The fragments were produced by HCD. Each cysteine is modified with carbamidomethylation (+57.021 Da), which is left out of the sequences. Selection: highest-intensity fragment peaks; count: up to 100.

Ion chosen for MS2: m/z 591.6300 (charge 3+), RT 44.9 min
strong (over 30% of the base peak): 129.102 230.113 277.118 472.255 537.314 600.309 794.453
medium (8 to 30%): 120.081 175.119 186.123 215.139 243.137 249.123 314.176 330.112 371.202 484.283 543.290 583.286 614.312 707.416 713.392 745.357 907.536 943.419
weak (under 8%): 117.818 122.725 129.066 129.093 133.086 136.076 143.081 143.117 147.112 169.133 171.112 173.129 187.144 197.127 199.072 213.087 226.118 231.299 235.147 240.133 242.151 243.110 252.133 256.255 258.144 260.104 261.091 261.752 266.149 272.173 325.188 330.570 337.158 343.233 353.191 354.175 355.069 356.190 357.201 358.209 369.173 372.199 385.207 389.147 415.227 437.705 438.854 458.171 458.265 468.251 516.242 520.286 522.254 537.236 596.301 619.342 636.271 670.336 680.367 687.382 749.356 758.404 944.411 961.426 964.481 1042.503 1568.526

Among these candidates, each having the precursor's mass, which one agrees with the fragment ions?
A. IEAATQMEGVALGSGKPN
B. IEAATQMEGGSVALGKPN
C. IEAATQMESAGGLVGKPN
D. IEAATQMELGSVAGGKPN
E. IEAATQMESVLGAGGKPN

E, IEAATQMESVLGAGGKPN. b and y ions matched: 9 for A, 8 for B, 9 for C, 10 for D and 14 for E.

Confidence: highly likely
Identified fragments: 213.087 = y2-NH3; 215.139 = a2; 230.113 = y2; 242.151 = int LGA; 243.110 = int GAGG; 243.137 = b2; 314.176 = b3; 357.201 = y8++; 358.209 = y3; 385.207 = b4; 389.147 = int QME; 415.227 = y4; 468.251 = b5-H2O; 472.255 = y5; 543.290 = y6; 583.286 = y7-NH3; 596.301 = b6-H2O; 600.309 = y7; 614.312 = b6; 713.392 = y8; 745.357 = b7; 943.419 = b9-H2O; 944.411 = b9-NH3; 961.426 = b9; 1042.503 = b10-H2O